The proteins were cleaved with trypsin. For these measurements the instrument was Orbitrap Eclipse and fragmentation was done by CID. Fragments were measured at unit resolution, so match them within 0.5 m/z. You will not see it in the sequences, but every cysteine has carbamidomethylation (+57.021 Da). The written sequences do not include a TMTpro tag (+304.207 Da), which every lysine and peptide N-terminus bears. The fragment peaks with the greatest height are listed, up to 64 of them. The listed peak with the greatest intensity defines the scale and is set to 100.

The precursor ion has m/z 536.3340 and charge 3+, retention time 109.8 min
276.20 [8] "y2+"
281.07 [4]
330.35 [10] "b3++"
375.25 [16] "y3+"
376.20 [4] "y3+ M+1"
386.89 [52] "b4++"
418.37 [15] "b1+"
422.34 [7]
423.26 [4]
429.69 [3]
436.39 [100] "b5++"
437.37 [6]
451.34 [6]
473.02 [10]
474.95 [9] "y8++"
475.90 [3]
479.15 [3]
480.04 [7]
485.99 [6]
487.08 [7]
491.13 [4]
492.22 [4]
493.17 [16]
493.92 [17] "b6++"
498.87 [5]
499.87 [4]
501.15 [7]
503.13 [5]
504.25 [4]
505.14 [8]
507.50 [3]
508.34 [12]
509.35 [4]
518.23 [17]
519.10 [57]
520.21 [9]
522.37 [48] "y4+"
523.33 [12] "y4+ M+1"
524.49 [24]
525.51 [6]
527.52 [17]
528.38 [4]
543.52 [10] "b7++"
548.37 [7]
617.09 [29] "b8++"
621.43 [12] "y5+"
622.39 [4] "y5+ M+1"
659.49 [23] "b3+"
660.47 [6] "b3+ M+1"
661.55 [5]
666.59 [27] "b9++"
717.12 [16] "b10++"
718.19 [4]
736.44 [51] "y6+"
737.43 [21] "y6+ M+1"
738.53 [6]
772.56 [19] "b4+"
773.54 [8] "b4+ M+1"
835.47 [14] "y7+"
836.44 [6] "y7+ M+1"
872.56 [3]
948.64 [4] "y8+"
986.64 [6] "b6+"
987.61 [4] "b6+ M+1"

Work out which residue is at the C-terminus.
Arginine, symbol R.

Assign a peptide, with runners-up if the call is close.
ILQLVDVFVTR - 99%

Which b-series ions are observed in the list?
b1, b3, b4, b5, b6, b7, b8, b9 and b10.